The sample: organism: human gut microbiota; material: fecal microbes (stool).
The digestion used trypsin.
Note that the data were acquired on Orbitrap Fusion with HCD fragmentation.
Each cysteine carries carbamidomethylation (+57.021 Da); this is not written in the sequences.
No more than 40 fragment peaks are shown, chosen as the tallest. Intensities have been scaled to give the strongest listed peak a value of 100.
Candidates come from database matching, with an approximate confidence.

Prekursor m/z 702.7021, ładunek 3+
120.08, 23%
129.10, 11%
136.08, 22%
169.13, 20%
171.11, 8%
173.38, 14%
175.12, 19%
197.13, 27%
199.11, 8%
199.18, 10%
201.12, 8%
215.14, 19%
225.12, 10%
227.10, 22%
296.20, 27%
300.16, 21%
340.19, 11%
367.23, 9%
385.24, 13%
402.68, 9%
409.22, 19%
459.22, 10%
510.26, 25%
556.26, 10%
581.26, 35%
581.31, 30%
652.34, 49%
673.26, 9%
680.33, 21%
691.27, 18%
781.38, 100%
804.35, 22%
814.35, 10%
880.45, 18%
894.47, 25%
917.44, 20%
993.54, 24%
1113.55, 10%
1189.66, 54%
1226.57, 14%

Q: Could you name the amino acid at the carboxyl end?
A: It is arginine (R).

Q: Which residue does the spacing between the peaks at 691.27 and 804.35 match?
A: Here the gap is 113.08, a match for leucine or isoleucine (L/I) with its residue mass of 113.08.

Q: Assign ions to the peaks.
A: 175.12 -> y1 +R, 581.26 -> y4 +YQD, 680.33 -> y5 +V, 781.38 -> y6 +T, 894.47 -> y7 +I, 993.54 -> y8 +V, 1189.66 -> y10 +PV, 691.27 -> b7, 804.35 -> b8 +I, 917.44 -> b9 +I, 1113.55 -> b11 +PV, 673.26 -> b7-H2O, 169.13 -> int(PV-CO), 197.13 -> int(PV), 201.12 -> int(TV), 215.14 -> int(IT), 296.20 -> int(PVV), 136.08 -> imm(Y)

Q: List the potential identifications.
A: TADQAGM(+15.99)IIPVVITVYQDR (99%)

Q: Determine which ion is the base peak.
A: The peak at m/z 781.38 belongs to y6, i.e. the last 6 residues (TVYQDR), charge 1+.

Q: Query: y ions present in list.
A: y1, y4, y5, y6, y7, y8 and y10.

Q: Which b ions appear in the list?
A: b7, b8, b9 and b11.